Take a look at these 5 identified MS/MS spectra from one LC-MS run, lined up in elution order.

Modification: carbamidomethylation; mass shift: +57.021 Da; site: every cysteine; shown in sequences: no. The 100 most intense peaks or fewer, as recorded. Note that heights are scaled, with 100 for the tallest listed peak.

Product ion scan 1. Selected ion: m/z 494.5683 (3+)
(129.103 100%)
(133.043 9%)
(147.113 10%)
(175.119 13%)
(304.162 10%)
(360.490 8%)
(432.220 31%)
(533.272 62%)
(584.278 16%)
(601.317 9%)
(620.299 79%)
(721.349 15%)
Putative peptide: IKETECTSTQER
Certainty: firm, 98%
Close rivals: none
PTMs: only the fixed ones; Theoretical neutral mass: 1480.6828 Da
Fragment annotation: imm C(cam) (133.043), y1 (175.119), y2 (304.162), y3 (432.220), y4 (533.272), b5 (601.317), y5 (620.299), y6 (721.349)

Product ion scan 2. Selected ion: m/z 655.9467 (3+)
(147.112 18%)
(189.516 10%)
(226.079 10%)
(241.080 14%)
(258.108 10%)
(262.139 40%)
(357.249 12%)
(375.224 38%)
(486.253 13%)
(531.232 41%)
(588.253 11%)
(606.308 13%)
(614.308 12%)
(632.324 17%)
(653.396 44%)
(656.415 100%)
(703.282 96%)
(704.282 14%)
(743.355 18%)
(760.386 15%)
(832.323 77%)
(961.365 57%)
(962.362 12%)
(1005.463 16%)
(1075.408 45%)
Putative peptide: RVCDGDEENMQEQLDK
Certainty: firm, 99%
Close rivals: none
PTMs: only the fixed ones; Theoretical neutral mass: 1964.8204 Da
Fragment annotation: y1 (147.112), QE internal (258.108), y2 (262.139), y3 (375.224), y4-NH3 (486.253), b4 (531.232), b5 (588.253), y5-H2O (614.308), y5 (632.324), b6 (703.282), b6 M+1 (704.282), y6-NH3 (743.355), y6 (760.386), b7 (832.323), b8 (961.365), b8 M+1 (962.362), y8 (1005.463), b9 (1075.408)

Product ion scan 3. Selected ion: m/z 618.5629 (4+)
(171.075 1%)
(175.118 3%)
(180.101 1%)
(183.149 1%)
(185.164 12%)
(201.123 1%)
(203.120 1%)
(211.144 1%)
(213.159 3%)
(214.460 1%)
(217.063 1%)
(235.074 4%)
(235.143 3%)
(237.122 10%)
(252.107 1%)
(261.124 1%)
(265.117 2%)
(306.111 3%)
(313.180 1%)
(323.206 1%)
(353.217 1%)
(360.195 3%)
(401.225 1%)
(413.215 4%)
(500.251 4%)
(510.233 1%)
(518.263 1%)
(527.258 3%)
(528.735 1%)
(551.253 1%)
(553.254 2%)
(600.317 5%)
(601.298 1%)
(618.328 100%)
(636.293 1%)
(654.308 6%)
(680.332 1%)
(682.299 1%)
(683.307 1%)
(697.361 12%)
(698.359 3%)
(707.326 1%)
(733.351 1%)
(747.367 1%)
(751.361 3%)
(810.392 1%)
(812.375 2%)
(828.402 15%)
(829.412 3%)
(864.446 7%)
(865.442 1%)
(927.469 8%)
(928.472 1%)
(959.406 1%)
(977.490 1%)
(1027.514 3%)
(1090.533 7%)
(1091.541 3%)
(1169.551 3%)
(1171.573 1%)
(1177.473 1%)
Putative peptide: VIM[Oxidation]SAPPKDDTPIYVMGINHEK
Certainty: good, 90%
Close rivals: none
PTMs: oxidation on M3; Theoretical neutral mass: 2470.2236 Da
Fragment annotation: PI-CO internal (183.149), a2 (185.164), PI internal (211.144), b2 (213.159), M[Oxidation]S-H2O internal (217.063), M[Oxidation]S internal (235.074), NH internal (252.107), IM[Oxidation] internal (261.124), M[Oxidation]SA internal (306.111), PPK internal (323.206), b3 (360.195), y3 (413.215), b5-H2O (500.251), y4-NH3 (510.233), b5 (518.263), y4 (527.258), PPKDDT internal (654.308), y6-NH3 (680.332), y6 (697.361), y6 M+1 (698.359), y7-H2O (810.392), y7 (828.402), y7 M+1 (829.412), y8 (927.469), y8 M+1 (928.472), y17(2+) (977.490), y9 (1090.533), y9 M+1 (1091.541), b11 (1171.573)

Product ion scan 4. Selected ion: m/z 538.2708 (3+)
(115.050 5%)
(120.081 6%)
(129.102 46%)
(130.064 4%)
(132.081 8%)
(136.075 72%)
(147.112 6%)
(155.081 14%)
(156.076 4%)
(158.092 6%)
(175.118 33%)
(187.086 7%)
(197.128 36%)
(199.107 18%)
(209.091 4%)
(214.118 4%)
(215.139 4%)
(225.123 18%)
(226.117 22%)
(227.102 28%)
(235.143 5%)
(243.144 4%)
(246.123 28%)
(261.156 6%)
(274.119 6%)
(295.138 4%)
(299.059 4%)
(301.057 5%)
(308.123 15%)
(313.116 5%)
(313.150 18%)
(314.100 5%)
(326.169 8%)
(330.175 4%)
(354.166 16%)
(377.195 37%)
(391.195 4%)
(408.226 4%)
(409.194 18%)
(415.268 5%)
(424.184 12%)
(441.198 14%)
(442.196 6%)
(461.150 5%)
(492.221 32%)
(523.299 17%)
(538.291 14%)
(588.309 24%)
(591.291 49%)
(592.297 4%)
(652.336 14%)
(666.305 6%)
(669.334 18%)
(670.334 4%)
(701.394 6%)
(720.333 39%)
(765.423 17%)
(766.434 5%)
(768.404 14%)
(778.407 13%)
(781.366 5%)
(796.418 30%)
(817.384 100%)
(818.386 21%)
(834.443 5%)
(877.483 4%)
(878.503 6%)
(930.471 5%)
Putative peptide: [Gln->pyro-Glu]-QLESNKIPEVDMAR
Certainty: firm, 99%
Close rivals: none
PTMs: cyclisation to pyroglutamate on the N-terminus; Theoretical neutral mass: 1611.7927 Da
Fragment annotation: y1-NH3 (158.092), y1 (175.118), a2 (197.128), PE-CO internal (199.107), PE-H2O internal (209.091), b2 (225.123), PE internal (227.102), NK internal (243.144), a3 (326.169), SNK internal (330.175), b3 (354.166), y3 (377.195), y7(2+) (409.194), b4 (441.198), y4 (492.221), y5 (591.291), y5 M+1 (592.297), b6-NH3 (666.305), y6 (720.333), b7-H2O (778.407), b7 (796.418), y7 (817.384), y7 M+1 (818.386), y8 (930.471)

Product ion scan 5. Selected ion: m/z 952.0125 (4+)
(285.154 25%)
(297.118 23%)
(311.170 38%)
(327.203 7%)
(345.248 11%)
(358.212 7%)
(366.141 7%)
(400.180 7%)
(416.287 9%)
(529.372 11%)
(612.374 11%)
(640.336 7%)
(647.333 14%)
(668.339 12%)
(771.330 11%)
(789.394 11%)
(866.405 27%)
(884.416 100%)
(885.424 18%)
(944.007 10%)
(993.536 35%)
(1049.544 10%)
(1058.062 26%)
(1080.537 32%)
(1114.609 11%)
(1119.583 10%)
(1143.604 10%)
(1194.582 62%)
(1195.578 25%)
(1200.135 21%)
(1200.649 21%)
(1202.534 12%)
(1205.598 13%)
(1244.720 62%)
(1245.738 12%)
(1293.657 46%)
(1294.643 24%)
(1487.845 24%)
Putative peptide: LPFFYSEPVNVLNGLEVNDAVDKPQEFTIIAVVK
Certainty: good, 85%
Close rivals: none
PTMs: none; Theoretical neutral mass: 3804.0026 Da
Fragment annotation: LNG internal (285.154), PVN internal (311.170), NVL internal (327.203), y3 (345.248), b3 (358.212), VNDA internal (400.180), y4 (416.287), y5 (529.372), b5 (668.339), PFFYSE internal (771.330), b7-H2O (866.405), b7 (884.416), b7 M+1 (885.424), y17(2+) (944.007), y18(2+) (993.536), y19-NH3(2+) (1049.544), y19(2+) (1058.062), b9 (1080.537), y20(2+) (1114.609), b10 (1194.582), b10 M+1 (1195.578), y22(2+) (1200.135), y11 (1244.720), b11 (1293.657), y13 (1487.845)

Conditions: Proteins were cut into peptides with trypsin. For these measurements the instrument was Q Exactive Plus.